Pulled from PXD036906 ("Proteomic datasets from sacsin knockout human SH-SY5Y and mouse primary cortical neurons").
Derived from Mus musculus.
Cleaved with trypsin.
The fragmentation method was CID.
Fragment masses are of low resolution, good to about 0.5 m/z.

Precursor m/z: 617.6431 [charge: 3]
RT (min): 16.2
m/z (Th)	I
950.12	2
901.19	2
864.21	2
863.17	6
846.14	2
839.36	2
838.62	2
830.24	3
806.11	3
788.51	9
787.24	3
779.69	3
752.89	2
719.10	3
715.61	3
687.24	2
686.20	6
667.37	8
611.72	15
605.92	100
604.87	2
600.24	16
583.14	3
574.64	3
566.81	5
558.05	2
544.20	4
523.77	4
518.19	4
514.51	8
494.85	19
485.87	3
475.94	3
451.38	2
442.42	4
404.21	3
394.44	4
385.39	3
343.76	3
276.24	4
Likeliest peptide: (tmt)-SNIAATNSGSNSNGATR
Certainty: 99%
Mods: a TMT 6/10/11-plex tag on the N-terminus
Molecular formula: C69[13C]4H124N25[15N]O30
Calculated mass: 1849.9081 Da
Error: -0.4 ppm
Intensity explained: 34%
Backbone bonds with an ion: 9 of 16
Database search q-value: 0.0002
Species: Mus musculus
Precursor neutral mass: 1849.907 Da
Order not fixed by the main ion series: S1-I3, N7-S8, N11-S12, N13-G14, T16-R17
Annotated peaks: 494.85 -> b8++; 518.19 -> y5; 544.20 -> b3; 566.81 -> b10++; 583.14 -> y12++; 611.72 -> prec-H2O+++; 667.37 -> b12++; 686.20 -> b5; 687.24 -> b5 isotope; 719.10 -> y7; 752.89 -> b14++; 787.24 -> b6; 788.51 -> b15++; 806.11 -> y8; 863.17 -> y9; 864.21 -> y9 isotope